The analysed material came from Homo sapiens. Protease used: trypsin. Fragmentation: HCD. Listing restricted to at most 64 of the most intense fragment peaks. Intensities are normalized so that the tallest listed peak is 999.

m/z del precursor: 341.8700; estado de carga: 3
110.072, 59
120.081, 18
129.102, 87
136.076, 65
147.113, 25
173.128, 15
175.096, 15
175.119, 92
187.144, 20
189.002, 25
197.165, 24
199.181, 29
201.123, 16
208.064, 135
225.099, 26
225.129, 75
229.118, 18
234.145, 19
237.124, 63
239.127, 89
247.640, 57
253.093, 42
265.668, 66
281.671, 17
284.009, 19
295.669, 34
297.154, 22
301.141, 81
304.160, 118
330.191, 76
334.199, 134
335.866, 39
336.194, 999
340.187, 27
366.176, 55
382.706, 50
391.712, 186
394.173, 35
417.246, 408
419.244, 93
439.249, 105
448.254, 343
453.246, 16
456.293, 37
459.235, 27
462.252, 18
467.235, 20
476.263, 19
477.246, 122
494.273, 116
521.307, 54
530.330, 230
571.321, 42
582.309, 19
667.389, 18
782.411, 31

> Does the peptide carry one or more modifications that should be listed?
Yes. Reportable: deamidation on N3.

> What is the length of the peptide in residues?
Residues: 8.

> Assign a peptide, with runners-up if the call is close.
* KLN(deam)HLLER | very strong, 99%

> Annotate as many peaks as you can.
110.07	imm H
175.12	y1
201.12	LN(deam)-28 internal
225.10	N(deam)H-28 internal
229.12	LN(deam) internal
239.13	b4-17^2+
247.64	b4^2+
253.09	N(deam)H internal
265.67	y4^2+
295.67	b5-17^2+
304.16	y2
334.20	y5^2+
335.87	prec-18^3+
336.19	prec-17^3+
340.19	b3-17
366.18	LN(deam)H internal
382.71	y6-18^2+
391.71	y6^2+
417.25	y3
439.25	y7-18^2+
448.25	y7^2+
476.26	b4-18
477.25	b4-17
494.27	b4
530.33	y4
667.39	y5
782.41	y6

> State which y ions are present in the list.
y1, y2, y3, y4, y5, y6 and y7.

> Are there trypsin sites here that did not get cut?
The chain stayed uncut after K1, which makes 1.